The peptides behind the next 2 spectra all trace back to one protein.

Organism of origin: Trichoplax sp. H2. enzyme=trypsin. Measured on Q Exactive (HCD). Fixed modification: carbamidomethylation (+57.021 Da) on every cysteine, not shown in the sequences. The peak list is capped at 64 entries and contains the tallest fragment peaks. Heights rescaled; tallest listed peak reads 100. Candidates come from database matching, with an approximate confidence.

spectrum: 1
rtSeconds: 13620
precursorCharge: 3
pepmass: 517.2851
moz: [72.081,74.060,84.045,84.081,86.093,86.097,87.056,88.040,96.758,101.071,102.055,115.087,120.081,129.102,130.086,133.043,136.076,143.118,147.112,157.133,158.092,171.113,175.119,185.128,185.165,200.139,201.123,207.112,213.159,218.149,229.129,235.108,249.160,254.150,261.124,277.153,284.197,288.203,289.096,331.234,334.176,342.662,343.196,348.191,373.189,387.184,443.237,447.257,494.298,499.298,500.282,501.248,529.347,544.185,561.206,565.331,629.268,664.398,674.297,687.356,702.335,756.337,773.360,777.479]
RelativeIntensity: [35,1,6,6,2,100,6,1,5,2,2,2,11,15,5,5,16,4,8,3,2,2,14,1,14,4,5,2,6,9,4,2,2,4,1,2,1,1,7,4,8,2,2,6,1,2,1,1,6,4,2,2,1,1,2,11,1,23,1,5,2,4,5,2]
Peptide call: VLCQSNAIVAYLAK
Certainty: 0.99
Could also be: none
Fragment assignments:
  72.081 immonium V
  74.060 y1++
  84.045 immonium Q-NH3
  84.081 immonium K-NH3
  86.097 immonium L/I
  87.056 immonium N
  101.071 immonium Q
  129.102 y1-H2O
  130.086 y1-NH3
  133.043 immonium C(cam)
  136.076 immonium Y
  143.118 int VA-CO
  147.112 y1
  157.133 int AI-CO
  171.113 int VA
  185.128 int AI
  185.165 a2
  200.139 y2-H2O
  201.123 y2-NH3
  207.112 int AY-CO
  213.159 b2
  218.149 y2
  235.108 int AY
  249.160 int YL-CO
  277.153 int YL
  284.197 int AIV
  289.096 int CQ
  331.234 y3
  334.176 int VAY
  348.191 int AYL
  373.189 b3
  447.257 int IVAY
  494.298 y4
  501.248 b4
  565.331 y5
  664.398 y6
  702.335 b6
  756.337 b7-NH3
  773.360 b7
  777.479 y7

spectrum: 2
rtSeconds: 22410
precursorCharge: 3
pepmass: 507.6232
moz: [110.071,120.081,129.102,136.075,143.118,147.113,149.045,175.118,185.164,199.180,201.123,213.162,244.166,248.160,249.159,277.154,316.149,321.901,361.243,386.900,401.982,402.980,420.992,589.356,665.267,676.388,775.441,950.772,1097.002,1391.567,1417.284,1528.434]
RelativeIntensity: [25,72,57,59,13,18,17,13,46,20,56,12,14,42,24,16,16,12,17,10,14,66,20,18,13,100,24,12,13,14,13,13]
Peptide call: IYLVEGAVSDLITK
Certainty: 0.99
Could also be: none
Fragment assignments:
  129.102 y1-H2O
  136.075 immonium Y
  147.113 y1
  248.160 y2
  249.159 a2
  277.154 b2
  316.149 int SDL
  361.243 y3
  589.356 y5
  676.388 y6
  775.441 y7

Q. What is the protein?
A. Uncharacterized protein (TRIADDRAFT_63110, B3RW74, Trichoplax adhaerens).

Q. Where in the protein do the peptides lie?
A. VLCQSNAIVAYLAK (62-75), IYLVEGAVSDLITK (90-103).

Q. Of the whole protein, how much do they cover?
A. In residues: 28 of 205, or 14%.